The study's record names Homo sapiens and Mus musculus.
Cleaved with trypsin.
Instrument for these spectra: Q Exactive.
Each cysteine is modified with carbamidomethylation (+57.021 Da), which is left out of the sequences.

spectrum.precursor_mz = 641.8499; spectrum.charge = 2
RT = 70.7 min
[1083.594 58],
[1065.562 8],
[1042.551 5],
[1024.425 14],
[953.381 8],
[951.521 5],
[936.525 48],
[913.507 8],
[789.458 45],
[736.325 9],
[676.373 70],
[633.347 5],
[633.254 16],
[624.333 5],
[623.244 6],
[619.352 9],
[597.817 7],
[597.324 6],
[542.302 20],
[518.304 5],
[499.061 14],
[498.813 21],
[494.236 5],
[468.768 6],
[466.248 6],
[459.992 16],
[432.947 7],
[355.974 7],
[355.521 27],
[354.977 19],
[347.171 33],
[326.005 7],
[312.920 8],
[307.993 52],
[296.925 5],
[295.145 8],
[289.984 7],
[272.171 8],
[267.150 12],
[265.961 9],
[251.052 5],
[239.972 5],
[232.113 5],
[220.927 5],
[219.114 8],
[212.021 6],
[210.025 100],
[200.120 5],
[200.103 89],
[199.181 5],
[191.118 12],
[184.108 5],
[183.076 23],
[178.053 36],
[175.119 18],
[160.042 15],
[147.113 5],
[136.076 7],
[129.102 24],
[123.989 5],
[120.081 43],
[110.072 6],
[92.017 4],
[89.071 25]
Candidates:
- AQFFLGTTNKR, 99%
Formula: C58H91N17O16; Mass error: +1.8 ppm; Backbone bonds with an ion: 7 of 10; Precursor neutral mass: 1281.685 Da
Assigned peaks:
- 175.119: y1 +R
- 518.304: y4 +TNK
- 619.352: y5 +T
- 676.373: y6 +G
- 789.458: y7 +L
- 936.525: y8 +F
- 468.768: y8 2+
- 1083.594: y9 +F
- 542.302: y9 2+
- 200.103: b2 +AQ
- 347.171: b3 +F
- 494.236: b4 +F
- 597.324: y10-H2O 2+
- 597.817: y10-NH3 2+
- 183.076: b2-NH3
- 466.248: a4
- 267.150: internal FF-CO
- 295.145: internal FF
- 120.081: imm(F)